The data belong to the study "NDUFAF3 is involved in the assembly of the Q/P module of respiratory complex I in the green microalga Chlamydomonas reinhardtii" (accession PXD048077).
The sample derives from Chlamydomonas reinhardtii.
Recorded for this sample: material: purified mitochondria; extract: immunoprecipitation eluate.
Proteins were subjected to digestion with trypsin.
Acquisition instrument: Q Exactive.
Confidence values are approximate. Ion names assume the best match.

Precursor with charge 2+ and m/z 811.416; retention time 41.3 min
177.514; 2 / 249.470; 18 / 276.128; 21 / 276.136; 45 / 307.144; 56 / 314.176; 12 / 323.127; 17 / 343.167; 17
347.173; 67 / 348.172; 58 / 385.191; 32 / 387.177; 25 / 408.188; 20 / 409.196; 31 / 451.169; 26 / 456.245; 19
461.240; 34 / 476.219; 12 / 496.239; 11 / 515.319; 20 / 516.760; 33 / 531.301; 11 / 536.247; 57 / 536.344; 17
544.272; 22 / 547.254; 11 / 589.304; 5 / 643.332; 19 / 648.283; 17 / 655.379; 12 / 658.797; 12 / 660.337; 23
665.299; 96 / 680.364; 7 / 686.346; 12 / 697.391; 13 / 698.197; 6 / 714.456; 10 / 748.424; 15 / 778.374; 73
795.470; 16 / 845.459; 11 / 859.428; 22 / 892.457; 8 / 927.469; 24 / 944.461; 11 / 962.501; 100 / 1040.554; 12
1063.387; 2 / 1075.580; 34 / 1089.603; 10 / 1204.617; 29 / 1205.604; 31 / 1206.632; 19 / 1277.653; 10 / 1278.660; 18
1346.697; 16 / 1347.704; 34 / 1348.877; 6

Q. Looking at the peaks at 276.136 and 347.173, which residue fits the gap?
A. gap=71.037; residue=alanine (A); residue mass=71.037

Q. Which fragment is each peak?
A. y2 +C[+57.0215]K at 307.144, y3 +T at 408.188, y4 +Q at 536.247, y5 +E at 665.299, y6 +L at 778.374, y8 +AL at 962.501, y9 +L at 1075.580, y10 +E at 1204.617, y12 +AA at 1346.697, b2 +FQ at 276.136, b3 +A at 347.173, b5 +AE at 547.254, b6 +L at 660.337

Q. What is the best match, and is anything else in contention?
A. FQAAELALLEQTC[+57.0215]K (very high, 99%)

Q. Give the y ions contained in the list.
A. y2, y3, y4, y5, y6, y8, y9, y10 and y12.

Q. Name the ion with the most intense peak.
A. Assignment for m/z 962.501: y8, i.e. the last 8 residues (ALLEQTCK), charge 1+.

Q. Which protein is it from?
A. Light-independent protochlorophyllide reductase subunit N (chlN, P29683), residues 443 to 456.